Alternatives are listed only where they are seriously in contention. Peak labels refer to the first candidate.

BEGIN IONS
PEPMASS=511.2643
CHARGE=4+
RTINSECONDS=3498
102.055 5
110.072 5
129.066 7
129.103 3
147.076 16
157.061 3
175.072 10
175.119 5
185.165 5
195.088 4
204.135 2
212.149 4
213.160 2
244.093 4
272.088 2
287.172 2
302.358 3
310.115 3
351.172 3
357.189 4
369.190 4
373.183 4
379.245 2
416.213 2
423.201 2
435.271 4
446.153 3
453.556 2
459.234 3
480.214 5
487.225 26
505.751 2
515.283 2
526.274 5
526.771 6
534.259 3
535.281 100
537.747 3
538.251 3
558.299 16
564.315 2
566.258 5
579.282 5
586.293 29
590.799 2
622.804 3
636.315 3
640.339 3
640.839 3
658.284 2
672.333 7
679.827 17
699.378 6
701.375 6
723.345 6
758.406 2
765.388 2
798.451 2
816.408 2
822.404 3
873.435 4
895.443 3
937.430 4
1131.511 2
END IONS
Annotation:
204.135 → y2
351.172 → y3
480.214 → y4
579.282 → y5
765.388 → y7
822.404 → y8
937.430 → y9
537.747 → y10²⁺
1131.511 → y11
566.258 → y11²⁺
622.804 → y12²⁺
672.333 → y13²⁺
373.183 → b3
487.225 → b4
586.293 → b5
699.378 → b6
798.451 → b7
129.103 → y1-H2O
287.172 → y3-CH4SO
416.213 → y4-CH4SO
515.283 → y5-CH4SO
758.406 → y8-CH4SO
873.435 → y9-CH4SO
505.751 → y10-CH4SO²⁺
534.259 → y11-CH4SO²⁺
590.799 → y12-CH4SO²⁺
640.339 → y13-CH4SO²⁺
459.234 → a4
558.299 → a5
310.115 → int(GHD)
423.201 → int(LGHD)
102.055 → immonium E
110.072 → immonium H
538.251 → y10²⁺ M+1
640.839 → y13-CH4SO²⁺ M+1
Peptide call: RSENVIVLGHDGSVVEM(ox)GK
Estimated confidence: 0.99
Other contenders: none
Chemical formula: C85H144N26O30S
From protein: ATP-dependent permease MDL2, mitochondrial (MDL2, P33311)
Position in protein: 651-669
Species: Saccharomyces cerevisiae
Measured neutral mass: 2041.028 Da
Order taken from the database: R1-E3, S13-V14, G18-K19

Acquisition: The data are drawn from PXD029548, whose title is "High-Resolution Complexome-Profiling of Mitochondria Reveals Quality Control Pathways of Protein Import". Biological source: Saccharomyces cerevisiae. Sample details: material: isolated mitochondria; extract: digitonin-solubilised protein complexes, blue native gel slice; fraction: gel slice 113. Proteins were cut into peptides with trypsin. Data acquired on Orbitrap Exploris 480.